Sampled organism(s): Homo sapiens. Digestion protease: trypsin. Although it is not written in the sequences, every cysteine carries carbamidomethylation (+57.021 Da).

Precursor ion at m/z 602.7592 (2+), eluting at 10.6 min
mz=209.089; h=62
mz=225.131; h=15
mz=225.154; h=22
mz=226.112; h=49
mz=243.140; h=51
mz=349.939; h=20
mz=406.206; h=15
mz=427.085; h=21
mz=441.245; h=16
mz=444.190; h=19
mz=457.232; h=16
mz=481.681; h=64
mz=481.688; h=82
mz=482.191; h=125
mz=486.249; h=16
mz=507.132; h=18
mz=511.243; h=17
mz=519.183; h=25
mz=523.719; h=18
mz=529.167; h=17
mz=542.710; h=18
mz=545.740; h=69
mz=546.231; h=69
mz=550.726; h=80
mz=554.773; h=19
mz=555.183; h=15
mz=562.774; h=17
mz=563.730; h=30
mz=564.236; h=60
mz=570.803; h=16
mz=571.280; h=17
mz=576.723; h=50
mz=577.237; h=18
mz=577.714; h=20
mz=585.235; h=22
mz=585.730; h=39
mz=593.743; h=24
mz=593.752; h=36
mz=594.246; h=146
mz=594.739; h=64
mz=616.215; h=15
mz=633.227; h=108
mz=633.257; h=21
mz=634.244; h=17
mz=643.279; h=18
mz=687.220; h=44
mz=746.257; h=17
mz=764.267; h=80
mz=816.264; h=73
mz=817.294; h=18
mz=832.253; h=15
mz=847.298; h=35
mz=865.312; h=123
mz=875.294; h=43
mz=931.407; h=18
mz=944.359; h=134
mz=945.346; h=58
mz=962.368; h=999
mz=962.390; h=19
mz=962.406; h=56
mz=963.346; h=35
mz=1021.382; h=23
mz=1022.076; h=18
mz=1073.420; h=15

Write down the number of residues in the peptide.
Residues: 9.

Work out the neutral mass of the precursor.
1203.504 Da, found by subtracting 1.00728 from the m/z and multiplying the difference by 2.

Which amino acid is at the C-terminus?
Lysine, K.

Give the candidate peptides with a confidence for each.
NKPTMNY[Phospho]EK
Estimated probability: 99%
Runners-up: n/a

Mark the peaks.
{"b4": 441.245, "int(PTMN)": 444.190, "y7(2+)": 481.688, "y3": 519.183, "y8(2+)": 545.740, "precursor-H2O(2+)": 593.752, "precursor-NH3(2+)": 594.246, "y4": 633.227, "int(PTMNY[Phospho])": 687.220, "y5-H2O": 746.257, "y5": 764.267, "int(PTMNY[Phospho]E)": 816.264, "y6-H2O": 847.298, "y6": 865.312, "y7-H2O": 944.359, "y7-NH3": 945.346, "y7": 962.368}

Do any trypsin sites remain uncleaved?
No site was missed.

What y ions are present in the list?
y3, y4, y5, y6, y7 and y8.

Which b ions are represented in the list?
b4.

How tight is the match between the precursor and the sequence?
Error in ppm: +3.6 (calculated m/z 602.7570).